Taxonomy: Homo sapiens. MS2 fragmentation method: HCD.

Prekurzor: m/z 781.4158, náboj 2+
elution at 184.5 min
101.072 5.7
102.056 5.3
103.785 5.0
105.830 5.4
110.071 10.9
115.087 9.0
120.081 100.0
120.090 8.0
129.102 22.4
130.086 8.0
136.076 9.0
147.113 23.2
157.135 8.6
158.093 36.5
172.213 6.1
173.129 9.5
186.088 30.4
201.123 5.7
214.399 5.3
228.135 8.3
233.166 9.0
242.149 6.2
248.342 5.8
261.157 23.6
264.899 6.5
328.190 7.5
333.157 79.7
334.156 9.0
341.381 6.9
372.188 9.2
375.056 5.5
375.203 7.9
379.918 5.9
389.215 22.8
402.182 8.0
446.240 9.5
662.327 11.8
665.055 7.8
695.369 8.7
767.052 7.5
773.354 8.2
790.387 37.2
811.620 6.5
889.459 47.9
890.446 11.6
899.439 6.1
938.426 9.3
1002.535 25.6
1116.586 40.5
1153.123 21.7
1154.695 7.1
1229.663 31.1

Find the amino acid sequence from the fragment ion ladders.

The precursor has m/z 781.4158 and charge 2+, which gives a neutral mass of 1560.817 Da.

y series, read from the C-terminus, beginning at water plus a proton (19.018):
y1 147.113: +128.095 = K
y2 261.157: +114.044 = N
y3 389.215: +128.058 = Q
y5 662.327: +273.112 = a mass that would fit C(+57.02) + L/I, or S + W
y6 790.387: +128.060 = Q
y7 889.459: +99.072 = V
y8 1002.535: +113.076 = L/I
y9 1116.586: +114.051 = N
y10 1229.663: +113.077 = L/I
The whole peptide (MH+) lies 332.16 above the last y ion, matching a stretch that the mass alone does not identify

b ladder as read from the N-terminus, with a proton (1.007) as the base:
b2 186.088: +185.081 = a mass that would fit A + N, or G + Q
b3 333.157: +147.069 = F
b4 446.240: +113.083 = L/I

Reading, N- to C-terminus: <185.081>FLNLVQ<273.112>QNK (unresolved stretches are given as masses). L stands for leucine or isoleucine, which have the same mass.

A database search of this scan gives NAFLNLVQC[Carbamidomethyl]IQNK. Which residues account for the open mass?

185.081 = NA (calculated 185.080)
273.112 = C[Carbamidomethyl]I (calculated 273.115)
Calculated mass 1560.808 Da; observed 1560.817 Da.

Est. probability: 0.99
Fragment matches: 101.07 -> immonium Q | 120.08 -> immonium F | 129.10 -> y1-H2O+ | 130.09 -> y1-NH3+ | 147.11 -> y1+ | 158.09 -> a2+ | 186.09 -> b2+ | 228.14 -> int(LN) | 242.15 -> int(IQ) | 261.16 -> y2+ | 333.16 -> b3+ | 372.19 -> y3-NH3+ | 375.20 -> int(FLN) | 389.22 -> y3+ | 402.18 -> int(QC[Carbamidomethyl]I) | 446.24 -> b4+ | 662.33 -> y5+ | 790.39 -> y6+ | 889.46 -> y7+ | 1002.54 -> y8+ | 1116.59 -> y9+ | 1229.66 -> y10+